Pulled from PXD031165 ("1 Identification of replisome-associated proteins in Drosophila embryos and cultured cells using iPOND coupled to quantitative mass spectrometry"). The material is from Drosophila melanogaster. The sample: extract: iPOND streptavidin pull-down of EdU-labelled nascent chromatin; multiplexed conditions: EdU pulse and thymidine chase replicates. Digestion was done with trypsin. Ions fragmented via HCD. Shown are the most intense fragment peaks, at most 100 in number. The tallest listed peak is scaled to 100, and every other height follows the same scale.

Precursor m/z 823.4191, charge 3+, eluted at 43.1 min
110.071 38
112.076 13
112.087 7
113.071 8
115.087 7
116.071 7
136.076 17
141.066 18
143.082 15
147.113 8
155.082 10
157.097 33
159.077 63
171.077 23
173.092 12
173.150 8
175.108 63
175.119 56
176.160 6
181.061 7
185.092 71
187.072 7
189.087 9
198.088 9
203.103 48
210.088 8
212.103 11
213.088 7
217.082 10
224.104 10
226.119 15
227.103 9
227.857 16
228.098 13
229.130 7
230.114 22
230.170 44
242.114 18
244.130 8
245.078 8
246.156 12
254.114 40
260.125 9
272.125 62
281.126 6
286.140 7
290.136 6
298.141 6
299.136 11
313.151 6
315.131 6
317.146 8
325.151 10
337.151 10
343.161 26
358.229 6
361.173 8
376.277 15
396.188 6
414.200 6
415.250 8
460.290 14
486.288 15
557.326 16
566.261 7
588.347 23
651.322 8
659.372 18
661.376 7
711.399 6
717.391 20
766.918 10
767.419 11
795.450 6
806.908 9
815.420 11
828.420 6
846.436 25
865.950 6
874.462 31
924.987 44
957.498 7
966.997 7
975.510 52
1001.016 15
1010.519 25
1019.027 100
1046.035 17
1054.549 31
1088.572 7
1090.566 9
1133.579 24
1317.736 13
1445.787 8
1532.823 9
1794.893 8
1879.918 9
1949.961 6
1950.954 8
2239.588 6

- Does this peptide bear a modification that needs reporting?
  Yes. Reportable: a TMT 6/10/11-plex tag on K14.

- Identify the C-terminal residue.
  That is arginine (R).

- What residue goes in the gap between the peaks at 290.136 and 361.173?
  The spacing of 71.037 matches alanine (A), whose residue mass is 71.037.

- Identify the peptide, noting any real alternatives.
  TTSAASTTTNSQNK[TMT6plex]EEQTIAR (very high, 99%)

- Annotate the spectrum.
  y1 = 175.12; y2 = 246.16; y4 = 460.29; y5 = 588.35; y6 = 717.39; y7 = 846.44; y9 = 1317.74; y9^2 = 659.37; y10 = 1445.79; y11 = 1532.82; y11^2 = 766.92; y13^2 = 874.46; y14^2 = 924.99; y15^2 = 975.51; y16^2 = 1019.03; y17^2 = 1054.55; y19^2 = 1133.58; b2 = 203.10; b3 = 290.14; b4 = 361.17; y2-NH3 = 229.13; y7-H2O = 828.42; y12-NH3^2 = 815.42; y13-NH3^2 = 865.95; y15-NH3^2 = 967.00; y16-NH3^2 = 1010.52; y17-NH3^2 = 1046.04; b2-H2O = 185.09; b3-H2O = 272.13; b4-H2O = 343.16; b5-H2O = 414.20; a2 = 175.11; AA-CO internal = 115.09; SA-H2O internal = 141.07; AA internal = 143.08; SA internal = 159.08; TS-H2O internal = 171.08; TS internal = 189.09; QT-H2O internal = 212.10; QT internal = 230.11; TSA-H2O internal = 242.11; TSA internal = 260.13; TTN-H2O internal = 299.14; TTN internal = 317.15; imm R-NH3 = 112.09; intact tag = 230.17; y11^2 M+1 = 767.42

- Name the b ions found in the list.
  b2, b3 and b4.